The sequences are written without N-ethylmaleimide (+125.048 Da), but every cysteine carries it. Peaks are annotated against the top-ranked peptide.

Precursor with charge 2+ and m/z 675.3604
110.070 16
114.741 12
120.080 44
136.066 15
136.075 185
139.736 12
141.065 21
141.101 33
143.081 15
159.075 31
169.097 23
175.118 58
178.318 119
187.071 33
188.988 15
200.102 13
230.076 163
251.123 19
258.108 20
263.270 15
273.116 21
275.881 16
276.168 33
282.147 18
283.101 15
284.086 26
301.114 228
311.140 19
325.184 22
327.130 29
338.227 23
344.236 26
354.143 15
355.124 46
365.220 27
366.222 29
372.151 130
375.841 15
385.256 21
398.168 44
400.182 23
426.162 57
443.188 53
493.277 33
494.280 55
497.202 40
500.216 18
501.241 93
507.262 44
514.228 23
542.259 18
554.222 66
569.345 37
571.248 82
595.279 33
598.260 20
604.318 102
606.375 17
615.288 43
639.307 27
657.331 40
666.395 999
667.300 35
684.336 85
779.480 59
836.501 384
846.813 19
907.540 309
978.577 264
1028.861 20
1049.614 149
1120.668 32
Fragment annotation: {"143.08": "int. AA", "159.08": "int. DA-28", "175.12": "y1", "187.07": "int. DA", "200.10": "int. AAG", "230.08": "b2", "258.11": "int. DAA", "273.12": "a3", "282.15": "int. PPS", "283.10": "b3-18", "284.09": "b3-17", "301.11": "b3", "354.14": "b4-18", "355.12": "b4-17", "365.22": "int. GLPP", "372.15": "b4", "385.26": "y3", "426.16": "b5-17", "443.19": "b5", "497.20": "b6-17", "514.23": "b6", "554.22": "b7-17", "569.35": "y5", "571.25": "b7", "666.40": "y6", "667.30": "b8-17", "684.34": "b8", "779.48": "y7", "836.50": "y8", "907.54": "y9", "978.58": "y10", "1049.61": "y11", "1120.67": "y12"}
Putative peptide: NDAAAAGLPPSPLR, secure
Modifications: none | Formula: C58H96N18O19 | Share of listed intensity explained: 72% | Source protein: BY PROTMAP: gi|472587604|gb|EMS25100.1| mRNA processing-related protein [Rhodosporidium toruloides NP11] gi|647398653|emb|CDR42756.1| RHTO0S07e03796g1_1 [Rhodosporidium toruloides] (FGENESH: predicted gene_7.95, A0A0K3CDQ3) | Species: Rhodotorula toruloides | Neutral mass: 1348.706 Da | Order not fixed by the main ion series: N1-D2, P10-S11, P12-L13

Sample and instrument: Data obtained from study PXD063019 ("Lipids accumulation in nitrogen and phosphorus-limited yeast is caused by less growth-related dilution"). Species in the dataset: Yarrowia lipolytica and Rhodotorula toruloides. The digestion used trypsin. The experiment used HCD for fragmentation.